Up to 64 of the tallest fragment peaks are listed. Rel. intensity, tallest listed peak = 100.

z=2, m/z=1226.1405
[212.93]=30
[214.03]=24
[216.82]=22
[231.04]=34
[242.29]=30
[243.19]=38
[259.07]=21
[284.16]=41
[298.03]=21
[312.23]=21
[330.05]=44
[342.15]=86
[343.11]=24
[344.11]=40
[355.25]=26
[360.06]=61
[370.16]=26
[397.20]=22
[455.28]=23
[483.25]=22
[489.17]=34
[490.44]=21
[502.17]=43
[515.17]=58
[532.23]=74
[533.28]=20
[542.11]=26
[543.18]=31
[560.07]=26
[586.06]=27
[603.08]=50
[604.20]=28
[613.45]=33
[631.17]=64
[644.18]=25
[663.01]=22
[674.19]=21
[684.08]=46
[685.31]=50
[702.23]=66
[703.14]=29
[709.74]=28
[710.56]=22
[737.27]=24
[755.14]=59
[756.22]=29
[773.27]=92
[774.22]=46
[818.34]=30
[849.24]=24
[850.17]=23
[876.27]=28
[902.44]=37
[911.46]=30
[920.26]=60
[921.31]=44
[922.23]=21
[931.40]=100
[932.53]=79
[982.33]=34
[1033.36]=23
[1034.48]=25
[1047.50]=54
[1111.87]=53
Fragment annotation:
mz,ion
212.93,b2-18
231.04,b2
342.15,b3-18
360.06,b3
489.17,b4
532.23,y4
533.28,y4 13C
542.11,b5-18
560.07,b5
631.17,b6
674.19,a7
702.23,b7
703.14,b7 13C
709.74,y12(2+)
773.27,b8
774.22,b8 13C
818.34,y7
911.46,y16(2+)
920.26,b9
921.31,b9 13C
931.40,y8
1033.36,b10
Shortlist:
  TEEEAAAAFIKPFDLSQAPLFR (0.90)
Elemental formula: C113H171N27O34
Error: +7.5 ppm
Explained intensity: 42%
Bonds covered: 12 of 21
Protein: Plipastatin synthase subunit C (ppsC, P39847)
Location: 1144-1165
Protein's organism: Bacillus subtilis

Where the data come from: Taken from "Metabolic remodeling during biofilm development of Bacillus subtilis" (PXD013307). Species sampled: Bacillus subtilis subsp. subtilis NCIB 3610 = ATCC 6051 = DSM 10. Experimental condition: strain: NCIB 3610; material: pellicle biofilm cells; time: 32 h. Digest: trypsin. Fragmentation used: HCD. Fragment m/z values are accurate only to about 0.5.